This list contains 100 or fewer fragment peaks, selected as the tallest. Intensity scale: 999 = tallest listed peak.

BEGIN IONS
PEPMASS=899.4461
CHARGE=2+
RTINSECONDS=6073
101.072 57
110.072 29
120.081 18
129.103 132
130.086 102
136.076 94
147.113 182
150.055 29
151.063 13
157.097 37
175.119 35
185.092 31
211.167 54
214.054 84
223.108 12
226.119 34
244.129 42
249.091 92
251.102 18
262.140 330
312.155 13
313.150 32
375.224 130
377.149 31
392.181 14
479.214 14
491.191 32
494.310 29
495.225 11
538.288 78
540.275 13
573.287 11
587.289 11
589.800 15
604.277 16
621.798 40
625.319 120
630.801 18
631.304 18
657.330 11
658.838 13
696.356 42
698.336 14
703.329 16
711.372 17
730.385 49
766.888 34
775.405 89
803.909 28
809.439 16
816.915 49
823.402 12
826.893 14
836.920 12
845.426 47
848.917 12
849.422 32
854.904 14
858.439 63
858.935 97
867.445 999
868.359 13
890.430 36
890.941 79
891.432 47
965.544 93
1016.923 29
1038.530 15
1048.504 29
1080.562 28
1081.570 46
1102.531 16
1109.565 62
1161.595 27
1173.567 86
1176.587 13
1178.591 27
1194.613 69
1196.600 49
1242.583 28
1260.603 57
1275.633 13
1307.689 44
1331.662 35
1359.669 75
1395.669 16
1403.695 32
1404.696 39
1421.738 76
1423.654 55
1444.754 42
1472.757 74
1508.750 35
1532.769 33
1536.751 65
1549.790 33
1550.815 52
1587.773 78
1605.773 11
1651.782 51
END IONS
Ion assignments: y1 +K 147.113, y2 +D 262.140, y3 +L 375.224, y4 +Y 538.288, y5 +S 625.319, y6 +A 696.356, y7 +L 809.439, y8 +R 965.544, y9 +D 1080.562, y10 +N 1194.613, y11 +L 1307.689, y12 +N 1421.738, y12++ 711.372, y13 +Q 1549.790, y13++ 775.405, y14++ +M(ox) 848.917, b2 +TM(ox) 249.091, b3 +Q 377.149, b4 +N 491.191, b5 +L 604.277, b8++ +NDR 495.225, b9 +L 1102.531, b10 +A 1173.567, b10++ 587.289, b11 +S 1260.603, b11++ 630.801, b12 +Y 1423.654, b13 +L 1536.751, b14 +D 1651.782, y1-H2O 129.103, y1-NH3 130.086, y2-H2O 244.129, y10-H2O 1176.587, y12-NH3 1404.696, y13-NH3 1532.769, y13-NH3++ 766.888, y14-CH4SO++ 816.915, b2-CH4SO 185.092, b3-CH4SO 313.150, b5-CH4SO 540.275, b9-CH4SO 1038.530, b10-CH4SO 1109.565, b11-CH4SO 1196.600, b11-H2O 1242.583, b11-H2O++ 621.798, b12-CH4SO 1359.669, b12-H2O++ 703.329, b13-CH4SO 1472.757, b14-CH4SO 1587.773, a12 1395.669, a13 1508.750, precursor-CH4SO++ 867.445, precursor-H2O++ 890.430, precursor-NH3++ 890.941, int SY-CO 223.108, int SY 251.102, int YLD 392.181, int SYLD 479.214, imm(Q) 101.072, imm(Y) 136.076, b11++ iso1 631.304
Peptide call: TM(ox)QNLNDRLASYLDK
ID confidence: very high, 99%
PTMs: oxidation on M2; Calculated monoisotopic mass: 1796.8727 Da; Mass error: +2.8 ppm; Order not fixed by the main ion series: none

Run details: The sample material stems from Homo sapiens. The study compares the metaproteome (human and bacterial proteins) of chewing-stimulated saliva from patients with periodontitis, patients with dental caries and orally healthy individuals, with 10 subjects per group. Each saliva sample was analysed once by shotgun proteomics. Sample details: material: stimulated saliva; extract: LysC and trypsin digest; method: nano-LC C18 reversed phase, Q Exactive HF, top12 DDA HCD. Ions fragmented via HCD.